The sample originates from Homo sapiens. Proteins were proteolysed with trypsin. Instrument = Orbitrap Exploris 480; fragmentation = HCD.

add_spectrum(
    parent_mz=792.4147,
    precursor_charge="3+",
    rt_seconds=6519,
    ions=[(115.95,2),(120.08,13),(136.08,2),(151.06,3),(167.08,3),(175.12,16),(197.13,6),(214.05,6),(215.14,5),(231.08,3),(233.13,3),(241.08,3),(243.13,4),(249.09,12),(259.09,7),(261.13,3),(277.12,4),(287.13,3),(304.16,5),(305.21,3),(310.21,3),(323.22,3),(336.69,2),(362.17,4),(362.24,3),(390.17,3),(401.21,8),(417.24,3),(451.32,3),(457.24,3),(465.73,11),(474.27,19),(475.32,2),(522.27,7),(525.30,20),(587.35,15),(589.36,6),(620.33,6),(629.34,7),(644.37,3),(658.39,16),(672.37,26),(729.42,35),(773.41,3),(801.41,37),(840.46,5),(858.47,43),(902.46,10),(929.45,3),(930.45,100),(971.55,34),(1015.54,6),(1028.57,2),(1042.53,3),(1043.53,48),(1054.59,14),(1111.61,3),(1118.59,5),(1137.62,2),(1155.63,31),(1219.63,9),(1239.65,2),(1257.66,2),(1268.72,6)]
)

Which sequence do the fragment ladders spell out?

Precursor m/z = 792.4147, charge = 3+, neutral mass = 2374.222 Da.

y ladder, starting at 19.018 for water plus a proton, read from the C-terminus:
y1 175.12: +156.10 = R
y2 304.16: +129.04 = E
y3 417.24: +113.08 = L/I
y4 474.27: +57.03 = G
y5 587.35: +113.08 = L/I
y6 658.39: +71.04 = A
y7 729.42: +71.03 = A
y8 858.47: +129.05 = E
y9 971.55: +113.08 = L/I
y10 1118.59: +147.04 = M(+15.99)
y11 1219.63: +101.04 = T
Intact peptide (MH+) less the final y ion: 1155.60 = an unassigned stretch

b-ion ladder, read starting at the N-terminus, from a single proton (1.007):
b1 362.24: +361.23 = G with the terminal +304.21
b2 525.30: +163.06 = Y
b3 672.37: +147.07 = F
b4 801.41: +129.04 = E
b5 930.45: +129.04 = E
b6 1043.53: +113.08 = L/I
b8 1257.66: +214.13 = a gap that could be L/I + T

From b 1043.53, y 1219.63 and the neutral mass: 113.08 = L/I

Answer: the peptide is (tmtpro)-GYFEELITM(ox)LEAALGLER, with calculated mass 2374.241 Da. The steps do not tell L from I, so the letters chosen there are not shown by the ladders.

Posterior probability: 90%
Annotation:
- 120.08: imm(F)
- 136.08: imm(Y)
- 175.12: y1
- 197.13: internal IT-H2O
- 215.14: internal IT
- 231.08: internal TM(ox)-H2O
- 233.13: internal M(ox)L-CO
- 241.08: internal EE-H2O
- 243.13: internal EL
- 249.09: internal TM(ox)
- 259.09: internal EE
- 261.13: internal M(ox)L
- 277.12: internal FE
- 287.13: y2-NH3
- 304.16: y2
- 305.21: whole tag
- 362.17: internal ITM(ox)
- 362.24: b1
- 390.17: internal M(ox)LE
- 417.24: y3
- 457.24: y4-NH3
- 474.27: y4
- 525.30: b2
- 587.35: y5
- 644.37: a3
- 658.39: y6
- 672.37: b3
- 729.42: y7
- 773.41: a4
- 801.41: b4
- 840.46: y8-H2O
- 858.47: y8
- 902.46: a5
- 930.45: b5
- 971.55: y9
- 1015.54: a6
- 1043.53: b6
- 1054.59: y10-CH4SO
- 1118.59: y10
- 1155.63: y11-CH4SO
- 1219.63: y11
- 1239.65: b8-H2O
- 1257.66: b8
- 1268.72: y12-CH4SO